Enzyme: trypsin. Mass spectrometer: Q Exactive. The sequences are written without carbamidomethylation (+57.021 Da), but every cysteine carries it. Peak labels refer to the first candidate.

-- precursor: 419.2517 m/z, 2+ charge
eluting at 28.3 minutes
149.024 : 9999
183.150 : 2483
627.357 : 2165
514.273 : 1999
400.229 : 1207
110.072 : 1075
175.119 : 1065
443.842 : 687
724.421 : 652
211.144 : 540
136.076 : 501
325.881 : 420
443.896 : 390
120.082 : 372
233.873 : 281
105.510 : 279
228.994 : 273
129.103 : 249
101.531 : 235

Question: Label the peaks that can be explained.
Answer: 175.119 (y1); 400.229 (y3); 514.273 (y4); 627.357 (y5); 211.144 (b2); 183.150 (a2)

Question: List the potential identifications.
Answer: LPLNPQR
Certainty: 99%
Competing matches: none in contention

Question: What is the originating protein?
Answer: Aldehyde oxidase/xanthine dehydrogenase a/b hammerhead domain-containing protein (HMPREF9195_01260, A0AA87TGM8, Treponema medium), residues 744 to 750.

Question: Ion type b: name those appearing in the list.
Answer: b2.